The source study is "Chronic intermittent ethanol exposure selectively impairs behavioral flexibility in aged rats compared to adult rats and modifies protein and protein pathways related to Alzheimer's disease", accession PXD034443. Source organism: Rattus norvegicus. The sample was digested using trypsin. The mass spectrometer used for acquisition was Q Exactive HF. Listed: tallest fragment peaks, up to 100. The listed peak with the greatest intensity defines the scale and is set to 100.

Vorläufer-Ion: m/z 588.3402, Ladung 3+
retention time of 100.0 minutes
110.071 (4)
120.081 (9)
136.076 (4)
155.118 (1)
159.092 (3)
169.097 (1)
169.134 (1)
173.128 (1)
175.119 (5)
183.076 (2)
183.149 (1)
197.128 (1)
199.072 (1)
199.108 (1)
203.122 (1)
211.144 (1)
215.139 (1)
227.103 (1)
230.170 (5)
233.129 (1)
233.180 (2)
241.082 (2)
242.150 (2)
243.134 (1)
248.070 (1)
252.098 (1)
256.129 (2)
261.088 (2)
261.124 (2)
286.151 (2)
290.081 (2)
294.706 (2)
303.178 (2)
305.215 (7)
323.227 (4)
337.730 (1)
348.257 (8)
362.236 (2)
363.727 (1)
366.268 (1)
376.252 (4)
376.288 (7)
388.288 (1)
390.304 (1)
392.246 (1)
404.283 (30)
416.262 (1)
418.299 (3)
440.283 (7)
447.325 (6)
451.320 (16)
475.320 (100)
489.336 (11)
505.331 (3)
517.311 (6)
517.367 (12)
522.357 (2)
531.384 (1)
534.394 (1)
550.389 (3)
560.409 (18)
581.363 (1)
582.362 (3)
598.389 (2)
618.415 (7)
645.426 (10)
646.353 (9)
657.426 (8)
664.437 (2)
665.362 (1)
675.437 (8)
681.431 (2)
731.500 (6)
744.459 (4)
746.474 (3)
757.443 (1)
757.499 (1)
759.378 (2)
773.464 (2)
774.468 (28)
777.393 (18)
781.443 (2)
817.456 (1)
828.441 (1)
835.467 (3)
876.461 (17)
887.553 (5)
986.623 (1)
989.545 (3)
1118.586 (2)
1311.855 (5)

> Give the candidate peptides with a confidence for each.
[TMTpro]-VLQEIVMETLQR (prob. 99%)

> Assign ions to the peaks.
b1 = 404.28; b4 = 774.47; y6 = 777.39; y7 = 876.46; b2 = 517.37; b3 = 645.43; y5 = 646.35; a1 = 376.29; intact tag = 305.22; y4 = 517.31; y1 = 175.12; b5 = 887.55; y8 = 989.55; a4 = 746.47; y9 = 1118.59; y2-NH3 = 286.15; y6-H2O = 759.38; y2 = 303.18; y3 = 416.26; b6 = 986.62; b4-NH3 = 757.44

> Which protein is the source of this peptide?
Zinc finger, SWIM-type containing 8 (Zswim8, A0A8I6B124), residues 1733 to 1744.